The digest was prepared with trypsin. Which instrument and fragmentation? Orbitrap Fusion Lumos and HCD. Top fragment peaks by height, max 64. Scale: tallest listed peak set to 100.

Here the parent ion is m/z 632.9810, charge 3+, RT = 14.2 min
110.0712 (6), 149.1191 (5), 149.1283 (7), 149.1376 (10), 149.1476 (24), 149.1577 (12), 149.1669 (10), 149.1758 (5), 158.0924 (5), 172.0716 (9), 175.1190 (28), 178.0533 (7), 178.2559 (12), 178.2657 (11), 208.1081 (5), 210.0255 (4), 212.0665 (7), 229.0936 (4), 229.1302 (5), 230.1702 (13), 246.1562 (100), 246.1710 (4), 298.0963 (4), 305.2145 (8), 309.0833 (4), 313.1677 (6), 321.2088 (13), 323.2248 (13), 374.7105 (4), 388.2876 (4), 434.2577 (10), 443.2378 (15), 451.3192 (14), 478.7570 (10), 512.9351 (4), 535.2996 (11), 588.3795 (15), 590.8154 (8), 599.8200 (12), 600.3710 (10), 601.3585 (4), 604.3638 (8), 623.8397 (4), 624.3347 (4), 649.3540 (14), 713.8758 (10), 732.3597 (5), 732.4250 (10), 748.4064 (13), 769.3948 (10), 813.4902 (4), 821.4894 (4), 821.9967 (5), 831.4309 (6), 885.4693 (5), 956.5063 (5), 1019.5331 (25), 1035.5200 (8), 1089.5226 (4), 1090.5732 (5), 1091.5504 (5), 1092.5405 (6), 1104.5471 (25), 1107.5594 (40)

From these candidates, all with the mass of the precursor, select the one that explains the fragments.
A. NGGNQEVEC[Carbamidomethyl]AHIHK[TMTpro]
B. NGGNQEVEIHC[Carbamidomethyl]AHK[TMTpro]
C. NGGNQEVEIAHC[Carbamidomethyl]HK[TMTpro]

Option C: NGGNQEVEIAHC[Carbamidomethyl]HK[TMTpro]. Count the b and y ions that match: 8 for A, 10 for B and 14 for C.

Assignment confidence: secure, 99%
Peak assignments: {"451.32": "y1", "588.38": "y2", "748.41": "y3", "374.71": "y3++", "885.47": "y4", "443.24": "y4++", "956.51": "y5", "478.76": "y5++", "535.30": "y6++", "599.82": "y7++", "649.35": "y8++", "713.88": "y9++", "172.07": "b2", "229.09": "b3", "590.82": "y7-H2O++", "769.39": "y10-NH3++", "212.07": "b3-NH3", "110.07": "imm(H)", "305.21": "intact tag"}